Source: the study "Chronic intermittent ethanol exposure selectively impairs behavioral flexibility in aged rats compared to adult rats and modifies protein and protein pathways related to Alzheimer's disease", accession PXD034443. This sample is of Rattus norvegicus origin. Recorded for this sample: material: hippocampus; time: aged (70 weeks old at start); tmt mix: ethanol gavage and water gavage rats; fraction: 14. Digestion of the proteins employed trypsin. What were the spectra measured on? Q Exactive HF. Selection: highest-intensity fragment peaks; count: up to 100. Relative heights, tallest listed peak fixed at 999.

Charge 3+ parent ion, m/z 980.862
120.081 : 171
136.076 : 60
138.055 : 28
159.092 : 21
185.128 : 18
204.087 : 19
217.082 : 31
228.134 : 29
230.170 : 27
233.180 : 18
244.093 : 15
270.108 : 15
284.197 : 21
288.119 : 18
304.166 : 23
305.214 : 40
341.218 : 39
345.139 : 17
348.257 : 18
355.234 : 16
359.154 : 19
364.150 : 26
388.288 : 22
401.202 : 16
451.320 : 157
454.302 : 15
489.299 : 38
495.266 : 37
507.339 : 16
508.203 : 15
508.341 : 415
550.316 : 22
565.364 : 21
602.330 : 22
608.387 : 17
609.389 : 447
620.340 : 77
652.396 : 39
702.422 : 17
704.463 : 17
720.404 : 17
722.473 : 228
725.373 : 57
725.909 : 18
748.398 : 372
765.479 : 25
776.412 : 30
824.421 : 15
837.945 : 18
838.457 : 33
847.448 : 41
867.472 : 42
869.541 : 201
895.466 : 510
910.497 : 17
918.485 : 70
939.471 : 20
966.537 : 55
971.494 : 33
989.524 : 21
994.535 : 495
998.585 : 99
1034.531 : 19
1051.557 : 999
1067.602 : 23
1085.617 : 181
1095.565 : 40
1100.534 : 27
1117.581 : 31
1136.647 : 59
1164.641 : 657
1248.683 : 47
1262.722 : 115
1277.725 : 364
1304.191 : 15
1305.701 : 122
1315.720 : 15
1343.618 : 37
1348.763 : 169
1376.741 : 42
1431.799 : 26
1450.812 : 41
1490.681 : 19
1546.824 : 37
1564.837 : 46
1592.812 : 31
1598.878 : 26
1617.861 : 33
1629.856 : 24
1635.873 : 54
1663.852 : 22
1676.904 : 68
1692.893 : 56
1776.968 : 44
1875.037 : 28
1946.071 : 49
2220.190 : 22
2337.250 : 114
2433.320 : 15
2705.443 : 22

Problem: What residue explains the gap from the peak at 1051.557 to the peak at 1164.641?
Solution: The match is leucine or isoleucine (L/I): gap 113.084, residue mass 113.084.

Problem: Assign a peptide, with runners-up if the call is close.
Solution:
* [TMTpro]-PSMQFVGLLATDAGYSEFLTGK[TMTpro] (high)

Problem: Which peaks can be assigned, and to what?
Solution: 451.32 -> y1 | 508.34 -> y2 | 609.39 -> y3 | 722.47 -> y4 | 869.54 -> y5 | 998.59 -> y6 | 1085.62 -> y7 | 1248.68 -> y8 | 1305.70 -> y9 | 1376.74 -> y10 | 1592.81 -> y12 | 1663.85 -> y13 | 489.30 -> b2 | 620.34 -> b3 | 748.40 -> b4 | 895.47 -> b5 | 994.54 -> b6 | 1051.56 -> b7 | 1164.64 -> b8 | 1277.73 -> b9 | 1348.76 -> b10 | 1564.84 -> b12 | 1635.87 -> b13 | 1692.89 -> b14 | 704.46 -> y4-H2O | 1067.60 -> y7-H2O | 602.33 -> b3-H2O | 1034.53 -> b7-NH3 | 1431.80 -> b11-H2O | 1546.82 -> b12-H2O | 1617.86 -> b13-H2O | 720.40 -> a4 | 867.47 -> a5 | 966.54 -> a6 | 1136.65 -> a8 | 185.13 -> internal LA | 217.08 -> internal TD | 244.09 -> internal DAG | 270.11 -> internal ATD-H2O | 284.20 -> internal GLL | 288.12 -> internal ATD | 304.17 -> internal FVG | 345.14 -> internal TDAG | 355.23 -> internal GLLA | 359.15 -> internal ATDA | 364.15 -> internal SEF | 401.20 -> internal LATD | 120.08 -> Imm-F | 136.08 -> Imm-Y | 305.21 -> tag ion

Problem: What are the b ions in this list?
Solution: b2, b3, b4, b5, b6, b7, b8, b9, b10, b12, b13 and b14.

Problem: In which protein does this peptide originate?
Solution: Zyg-11 family member B, cell cycle regulator (Zyg11b, F1M8P2), residues 292 to 313; it is shared, with other genes numbering 1.

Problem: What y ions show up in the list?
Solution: y1, y2, y3, y4, y5, y6, y7, y8, y9, y10, y12 and y13.